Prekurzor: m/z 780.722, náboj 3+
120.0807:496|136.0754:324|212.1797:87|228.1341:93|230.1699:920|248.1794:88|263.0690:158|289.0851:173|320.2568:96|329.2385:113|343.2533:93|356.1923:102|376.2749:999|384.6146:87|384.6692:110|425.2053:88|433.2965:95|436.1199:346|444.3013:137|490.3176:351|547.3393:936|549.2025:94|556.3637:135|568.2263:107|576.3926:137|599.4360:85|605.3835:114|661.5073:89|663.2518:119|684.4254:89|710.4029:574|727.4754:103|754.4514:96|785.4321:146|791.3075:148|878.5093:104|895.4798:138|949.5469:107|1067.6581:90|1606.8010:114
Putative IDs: {"[+42.0106]-MDM[+15.9949]LNQILSINNGGAYGGGK[+229.1629]": "95%"}
Intensity explained: 66%; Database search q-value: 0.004; Order not fixed by the main ion series: M1-D2, I7-N12, G13-A15
Assignments: 376.2749 y1, 433.2965 y2, 490.3176 y3, 547.3393 y4, 710.4029 y5, 895.4798 y8, 289.0851 b2, 436.1199 b3, 549.2025 b4, 663.2518 b5, 791.3075 b6, 228.1341 int(LN), 263.0690 int(DM[+15.9949]), 356.1923 int(LNQ), 136.0754 immonium Y, 230.1699 whole tag

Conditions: Organism(s): Drosophila melanogaster. Enzymatic digestion was performed using trypsin. Tandem mass spectra were obtained on Orbitrap Fusion by means of HCD fragmentation.